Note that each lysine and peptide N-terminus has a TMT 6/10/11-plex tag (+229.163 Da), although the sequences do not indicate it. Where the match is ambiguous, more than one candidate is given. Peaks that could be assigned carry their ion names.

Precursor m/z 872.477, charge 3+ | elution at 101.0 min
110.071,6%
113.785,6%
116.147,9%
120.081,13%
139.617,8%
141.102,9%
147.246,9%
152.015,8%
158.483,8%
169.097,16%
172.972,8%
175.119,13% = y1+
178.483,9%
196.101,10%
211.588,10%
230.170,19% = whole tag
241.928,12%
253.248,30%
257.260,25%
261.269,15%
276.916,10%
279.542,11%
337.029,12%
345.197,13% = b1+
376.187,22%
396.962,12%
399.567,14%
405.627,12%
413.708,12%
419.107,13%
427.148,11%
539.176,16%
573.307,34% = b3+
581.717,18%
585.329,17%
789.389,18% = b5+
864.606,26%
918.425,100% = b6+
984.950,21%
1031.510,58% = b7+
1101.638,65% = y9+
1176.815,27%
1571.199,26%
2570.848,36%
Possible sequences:
- DLDSEELLEQLPALQQLLYR (confidence 0.90)
Protein: ENTH domain-containing protein (KIW84_072069, A0A9D4ZWP8) | Species: Pisum sativum | Precursor neutral mass: 2614.409 Da | Order not fixed by the main ion series: L2-D3, S4-E5, L8-L11, P12-Y19

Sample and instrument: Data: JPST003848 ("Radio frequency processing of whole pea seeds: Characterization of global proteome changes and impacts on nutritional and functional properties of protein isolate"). The sample was taken from Lathyrus oleraceus subsp. oleraceus. Sample details: material: seed protein isolate. Cleavage enzyme: trypsin. The instrument used was Q Exactive.